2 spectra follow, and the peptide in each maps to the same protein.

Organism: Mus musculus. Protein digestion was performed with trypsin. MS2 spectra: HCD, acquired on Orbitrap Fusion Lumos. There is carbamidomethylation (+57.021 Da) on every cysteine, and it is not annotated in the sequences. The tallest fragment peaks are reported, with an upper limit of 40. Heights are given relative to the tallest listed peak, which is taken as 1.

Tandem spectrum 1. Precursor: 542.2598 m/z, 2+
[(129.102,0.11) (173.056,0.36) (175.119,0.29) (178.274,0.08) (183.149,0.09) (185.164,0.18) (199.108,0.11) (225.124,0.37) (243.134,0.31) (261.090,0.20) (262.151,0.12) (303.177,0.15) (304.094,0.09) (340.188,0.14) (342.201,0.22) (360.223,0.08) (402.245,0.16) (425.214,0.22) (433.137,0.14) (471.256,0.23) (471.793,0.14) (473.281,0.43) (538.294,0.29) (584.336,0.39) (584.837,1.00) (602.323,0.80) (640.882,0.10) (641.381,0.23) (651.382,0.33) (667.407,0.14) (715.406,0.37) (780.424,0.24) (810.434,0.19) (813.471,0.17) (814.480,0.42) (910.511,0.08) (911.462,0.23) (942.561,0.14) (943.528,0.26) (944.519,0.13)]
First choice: [Carbamyl]-EMELIYSR
Confidence in the match: 90%
Other contenders: n/a
Peak annotations: 173.056 b1 | 175.119 y1 | 262.151 y2 | 304.094 b2 | 425.214 y3 | 433.137 b3 | 538.294 y4 | 651.382 y5 | 780.424 y6 | 911.462 y7

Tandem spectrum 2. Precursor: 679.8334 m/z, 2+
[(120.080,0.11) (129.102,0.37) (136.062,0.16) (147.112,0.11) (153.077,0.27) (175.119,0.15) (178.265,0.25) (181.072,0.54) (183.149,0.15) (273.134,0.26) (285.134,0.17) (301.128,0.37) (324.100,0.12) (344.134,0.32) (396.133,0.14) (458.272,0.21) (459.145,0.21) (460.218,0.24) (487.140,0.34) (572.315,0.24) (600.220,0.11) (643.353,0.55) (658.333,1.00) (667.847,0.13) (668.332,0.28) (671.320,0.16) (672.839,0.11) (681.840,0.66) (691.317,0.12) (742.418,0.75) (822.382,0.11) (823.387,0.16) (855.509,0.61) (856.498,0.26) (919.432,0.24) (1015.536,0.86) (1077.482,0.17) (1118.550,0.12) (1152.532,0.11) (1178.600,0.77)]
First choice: [Carbamyl]-HYCIVANPVSR
Confidence in the match: 90%
Other contenders: n/a
Peak annotations: 153.077 a1 | 175.119 y1 | 181.072 b1 | 324.100 int(YC) | 344.134 b2 | 458.272 y4 | 572.315 y5 | 643.353 y6 | 671.320 parent-NH3++ | 742.418 y7 | 855.509 y8 | 1015.536 y9 | 1178.600 y10

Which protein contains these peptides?
Major vault protein (Mvp, Q9EQK5).

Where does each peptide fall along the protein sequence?
HYCIVANPVSR (57-67), EMELIYSR (767-774).

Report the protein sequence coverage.
2%, that is 19 of 861 residues.